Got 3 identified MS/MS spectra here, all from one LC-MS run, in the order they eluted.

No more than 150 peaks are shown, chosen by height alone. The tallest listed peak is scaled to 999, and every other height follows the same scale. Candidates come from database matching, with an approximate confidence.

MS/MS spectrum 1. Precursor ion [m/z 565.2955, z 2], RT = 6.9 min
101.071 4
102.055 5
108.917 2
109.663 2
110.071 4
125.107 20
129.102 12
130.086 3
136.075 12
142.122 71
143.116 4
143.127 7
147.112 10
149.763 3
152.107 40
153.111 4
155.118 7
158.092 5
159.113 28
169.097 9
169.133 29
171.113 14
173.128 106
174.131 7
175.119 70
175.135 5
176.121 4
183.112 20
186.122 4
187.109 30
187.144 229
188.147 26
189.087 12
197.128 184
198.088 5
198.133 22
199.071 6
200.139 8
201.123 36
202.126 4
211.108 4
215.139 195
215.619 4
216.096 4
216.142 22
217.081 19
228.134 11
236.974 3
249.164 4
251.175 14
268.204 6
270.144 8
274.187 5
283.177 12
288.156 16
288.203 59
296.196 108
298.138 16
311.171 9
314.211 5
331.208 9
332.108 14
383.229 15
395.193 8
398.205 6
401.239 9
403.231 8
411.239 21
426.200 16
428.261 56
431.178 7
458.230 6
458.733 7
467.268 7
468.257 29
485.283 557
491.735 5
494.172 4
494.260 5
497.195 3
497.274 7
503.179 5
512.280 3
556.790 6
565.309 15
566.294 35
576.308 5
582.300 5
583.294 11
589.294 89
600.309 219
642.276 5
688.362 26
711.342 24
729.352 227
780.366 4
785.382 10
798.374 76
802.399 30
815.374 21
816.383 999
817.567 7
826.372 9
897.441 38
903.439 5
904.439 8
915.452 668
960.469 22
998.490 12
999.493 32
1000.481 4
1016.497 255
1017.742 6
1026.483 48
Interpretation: LTVSEDGPGVR - 0.99
Ions assigned: 102.06 immonium E, 158.09 y1-17, 159.11 int. VS-28, 169.10 int. VS-18, 173.13 int. TV-28, 174.13 int. TV-28 isotope, 175.12 y1, 176.12 y1 isotope, 183.11 int. TV-18, 187.11 int. VS, 187.14 a2, 188.15 a2 isotope, 189.09 int. SE-28, 197.13 b2-18, 198.13 b2-18 isotope, 199.07 int. SE-18, 201.12 int. TV, 202.13 int. TV isotope, 215.14 b2, 216.14 b2 isotope, 217.08 int. SE, 270.14 int. TVS-18, 274.19 y2, 288.16 int. TVS, 296.20 b3-18, 311.17 int. GPGV, 331.21 y3, 332.11 int. SED, 383.23 b4-18, 401.24 b4, 428.26 y4, 431.18 int. VSED, 458.23 y9^2+, 458.73 y9^2+ isotope, 468.26 y5-17, 485.28 y5, 582.30 y6-18, 600.31 y6, 711.34 y7-18, 729.35 y7, 798.37 y8-18, 816.38 y8, 897.44 y9-18, 915.45 y9, 998.49 y10-18, 1016.50 y10

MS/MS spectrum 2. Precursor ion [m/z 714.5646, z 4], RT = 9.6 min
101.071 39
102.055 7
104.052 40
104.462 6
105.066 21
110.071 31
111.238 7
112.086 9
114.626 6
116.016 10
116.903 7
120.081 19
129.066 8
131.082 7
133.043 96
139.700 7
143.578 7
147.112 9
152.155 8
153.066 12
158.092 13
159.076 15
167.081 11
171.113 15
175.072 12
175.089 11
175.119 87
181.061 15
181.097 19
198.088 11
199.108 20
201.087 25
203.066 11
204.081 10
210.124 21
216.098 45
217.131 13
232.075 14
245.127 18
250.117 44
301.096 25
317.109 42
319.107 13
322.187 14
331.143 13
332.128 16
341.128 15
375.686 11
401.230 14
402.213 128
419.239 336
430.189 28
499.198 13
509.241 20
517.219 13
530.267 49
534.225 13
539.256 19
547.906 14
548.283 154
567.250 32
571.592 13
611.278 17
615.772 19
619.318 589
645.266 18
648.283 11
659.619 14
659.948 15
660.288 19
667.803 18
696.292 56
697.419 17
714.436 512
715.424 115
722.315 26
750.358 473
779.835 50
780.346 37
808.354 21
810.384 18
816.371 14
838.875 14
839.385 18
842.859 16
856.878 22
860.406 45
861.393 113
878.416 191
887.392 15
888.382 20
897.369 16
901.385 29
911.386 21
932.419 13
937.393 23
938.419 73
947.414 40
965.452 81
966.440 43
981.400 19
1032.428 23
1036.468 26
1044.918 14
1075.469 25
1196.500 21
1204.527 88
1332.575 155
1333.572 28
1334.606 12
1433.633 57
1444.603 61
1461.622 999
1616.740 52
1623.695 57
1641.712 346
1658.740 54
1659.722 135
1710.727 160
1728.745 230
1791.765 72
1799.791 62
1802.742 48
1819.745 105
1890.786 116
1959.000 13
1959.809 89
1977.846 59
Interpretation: DSNIHELEHEQEPTC[Carbamidomethyl]ASQMAEPFR - 0.99
Ions assigned: 101.07 immonium Q, 102.06 immonium E, 104.05 immonium M, 110.07 immonium H, 112.09 immonium R-17, 120.08 immonium F, 131.08 int. AS-28, 133.04 immonium C(cam), 158.09 y1-17, 159.08 int. AS, 171.11 int. PT-28, 175.07 a2, 175.12 y1, 181.10 int. PT-18, 198.09 int. SQ-18, 199.11 int. PT, 201.09 int. AE, 203.07 b2, 204.08 int. C[Carbamidomethyl]A-28, 210.12 y3^2+, 216.10 int. SQ, 217.13 int. PF-28, 232.08 int. C[Carbamidomethyl]A, 245.13 int. PF, 301.10 int. C[Carbamidomethyl]AS-18, 317.11 b3, 319.11 int. C[Carbamidomethyl]AS, 322.19 y2, 331.14 int. QMA, 332.13 int. MAE, 375.69 y6^2+, 401.23 y3-18, 402.21 y3-17, 419.24 y3, 430.19 b4, 530.27 y4-18, 539.26 a5, 548.28 y4, 567.25 b5, 619.32 y5, 645.27 int. PTC[Carbamidomethyl]ASQ, 696.29 b6, 722.32 b12-18^2+, 750.36 y6, 779.84 b13^2+, 860.41 y7-18, 861.39 y7-17, 878.42 y7, 937.39 b16-17^2+, 938.42 b8, 965.45 y8, 1044.92 b18-17^2+, 1075.47 b9, 1204.53 b10, 1332.58 b11, 1333.57 b11 isotope, 1433.63 a12, 1444.60 b12-17, 1461.62 b12, 1641.71 b14-18, 1659.72 b14, 1791.77 a15, 1802.74 b15-17, 1819.75 b15, 1890.79 b16, 1959.81 b17-18

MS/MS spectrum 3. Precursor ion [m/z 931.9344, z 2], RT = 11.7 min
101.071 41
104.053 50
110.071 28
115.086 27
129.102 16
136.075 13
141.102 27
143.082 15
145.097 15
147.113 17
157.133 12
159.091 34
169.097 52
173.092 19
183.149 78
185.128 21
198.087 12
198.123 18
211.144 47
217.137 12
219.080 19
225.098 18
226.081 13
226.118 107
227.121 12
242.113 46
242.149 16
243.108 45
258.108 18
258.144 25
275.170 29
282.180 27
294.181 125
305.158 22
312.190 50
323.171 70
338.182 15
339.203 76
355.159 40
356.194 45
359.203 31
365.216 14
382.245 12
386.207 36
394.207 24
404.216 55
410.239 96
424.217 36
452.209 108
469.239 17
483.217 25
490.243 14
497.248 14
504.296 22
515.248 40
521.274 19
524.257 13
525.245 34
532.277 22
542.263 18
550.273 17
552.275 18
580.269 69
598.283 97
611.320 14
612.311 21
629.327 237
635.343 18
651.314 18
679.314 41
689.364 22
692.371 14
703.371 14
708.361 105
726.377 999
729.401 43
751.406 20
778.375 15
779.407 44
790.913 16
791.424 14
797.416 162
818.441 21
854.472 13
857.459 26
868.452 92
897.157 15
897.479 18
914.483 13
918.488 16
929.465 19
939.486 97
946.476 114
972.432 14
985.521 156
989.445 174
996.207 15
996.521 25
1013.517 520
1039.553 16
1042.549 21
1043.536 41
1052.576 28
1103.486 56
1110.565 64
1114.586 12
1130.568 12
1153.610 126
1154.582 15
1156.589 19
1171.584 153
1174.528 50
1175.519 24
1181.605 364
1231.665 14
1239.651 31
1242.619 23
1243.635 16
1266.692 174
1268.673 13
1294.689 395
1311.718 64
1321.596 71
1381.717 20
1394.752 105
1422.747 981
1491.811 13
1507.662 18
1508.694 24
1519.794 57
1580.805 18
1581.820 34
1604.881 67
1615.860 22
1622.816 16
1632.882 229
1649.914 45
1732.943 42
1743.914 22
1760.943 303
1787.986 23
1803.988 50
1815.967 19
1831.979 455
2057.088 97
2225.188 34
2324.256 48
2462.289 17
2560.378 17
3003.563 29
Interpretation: QNLWFANPGGSNSMPSR - 0.90
Ions assigned: 101.07 a1, 104.05 immonium M, 159.09 immonium W, 225.10 b2-18, 226.08 b2-17, 243.11 b2, 338.18 b3-18, 356.19 b3, 359.20 y3, 490.24 y4, 524.26 b4-18, 525.25 b4-17, 989.45 y10, 1103.49 y11, 1174.53 y12, 1321.60 y13, 1507.66 y14

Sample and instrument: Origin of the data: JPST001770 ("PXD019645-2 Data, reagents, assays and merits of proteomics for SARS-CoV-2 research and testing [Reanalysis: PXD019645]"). The digestion used trypsin. Measured on Orbitrap Fusion Lumos.